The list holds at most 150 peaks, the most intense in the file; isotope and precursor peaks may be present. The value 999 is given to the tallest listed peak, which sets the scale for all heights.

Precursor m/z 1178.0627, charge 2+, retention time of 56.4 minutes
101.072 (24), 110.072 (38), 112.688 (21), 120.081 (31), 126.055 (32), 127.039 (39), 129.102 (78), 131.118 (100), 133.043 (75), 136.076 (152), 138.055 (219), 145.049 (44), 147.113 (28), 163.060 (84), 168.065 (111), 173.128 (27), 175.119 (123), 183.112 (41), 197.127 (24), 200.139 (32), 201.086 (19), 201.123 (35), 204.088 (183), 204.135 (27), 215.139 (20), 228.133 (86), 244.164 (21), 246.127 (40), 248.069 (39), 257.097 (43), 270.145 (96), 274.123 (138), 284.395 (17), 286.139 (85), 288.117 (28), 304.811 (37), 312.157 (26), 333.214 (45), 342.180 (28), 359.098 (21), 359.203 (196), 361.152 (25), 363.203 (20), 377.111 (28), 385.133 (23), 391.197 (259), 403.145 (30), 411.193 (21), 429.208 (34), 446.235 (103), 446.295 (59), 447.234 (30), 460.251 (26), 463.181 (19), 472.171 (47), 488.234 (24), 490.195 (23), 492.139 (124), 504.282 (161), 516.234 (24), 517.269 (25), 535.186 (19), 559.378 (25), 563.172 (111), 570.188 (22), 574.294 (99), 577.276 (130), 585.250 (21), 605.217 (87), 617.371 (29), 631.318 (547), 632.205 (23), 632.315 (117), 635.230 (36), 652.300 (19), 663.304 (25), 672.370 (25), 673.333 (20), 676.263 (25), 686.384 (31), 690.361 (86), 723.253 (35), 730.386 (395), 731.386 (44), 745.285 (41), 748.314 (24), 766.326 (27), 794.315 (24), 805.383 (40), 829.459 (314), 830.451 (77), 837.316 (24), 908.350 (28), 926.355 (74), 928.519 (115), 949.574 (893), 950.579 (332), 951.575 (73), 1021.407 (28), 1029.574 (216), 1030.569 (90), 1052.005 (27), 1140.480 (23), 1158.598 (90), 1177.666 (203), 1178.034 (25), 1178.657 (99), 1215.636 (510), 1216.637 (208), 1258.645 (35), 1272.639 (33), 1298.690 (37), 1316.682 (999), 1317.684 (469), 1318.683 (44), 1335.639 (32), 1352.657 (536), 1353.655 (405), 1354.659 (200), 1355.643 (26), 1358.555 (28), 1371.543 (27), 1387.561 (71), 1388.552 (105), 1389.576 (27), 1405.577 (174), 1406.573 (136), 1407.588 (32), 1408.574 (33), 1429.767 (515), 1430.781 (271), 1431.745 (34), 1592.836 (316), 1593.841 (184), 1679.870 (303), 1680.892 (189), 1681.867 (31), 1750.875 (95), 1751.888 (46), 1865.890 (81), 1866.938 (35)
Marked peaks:
175.119,y1 +R
359.203,y3 +PS
460.251,y4 +T
517.269,y5 +G
574.294,y6 +G
631.318,y7 +G
730.386,y8 +V
829.459,y9 +V
928.519,y10 +V
1029.574,y11 +T
1158.598,y12 +E
1215.636,y13 +G
1316.682,y14 +T
1429.767,y15 +I
1592.836,y16 +Y
1679.870,y17 +S
1750.875,y18 +A
274.123,b2 +LC(cam)
361.152,b3 +S
490.195,b4 +E
605.217,b5 +D
676.263,b6 +A
926.355,b8 +SY
1140.480,b10 +IT
342.180,y3-17
1298.690,y14-18
745.285,b7-18
908.350,b8-18
246.127,a2
173.128,int TV-28
183.112,int TV-18
197.127,int IT-18
201.123,int TV
215.139,int IT
248.069,int C(cam)S
286.139,int TPS
288.117,int TGE
377.111,int C(cam)SE
403.145,int SEDA
492.139,int C(cam)SED
133.043,imm(C(cam))
136.076,imm(Y)
731.386,y8 M+1
1030.569,y11 M+1
1216.637,y13 M+1
1317.684,y14 M+1
1318.683,y14 M+2
1430.781,y15 M+1
1593.841,y16 M+1
1751.888,y18 M+1
Likeliest peptide: LC(cam)SEDASYITGETVVVGGGTPSR
Match confidence: 99%
PTMs: carbamidomethylation on C2
Chemical formula: C98H159N27O38S
Error: +2.1 ppm
Protein match: Dehydrogenase/reductase SDR family member 4 (DHRS4, Q9BTZ2)
Observed mass: 2354.111 Da
Residues whose order the peaks leave open: L1-C2, P21-S22

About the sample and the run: Sample organism: Homo sapiens. Conditions of this sample: material: liver tissue; method: LC-MS/MS, Q Exactive HF. Fragmentation method: HCD.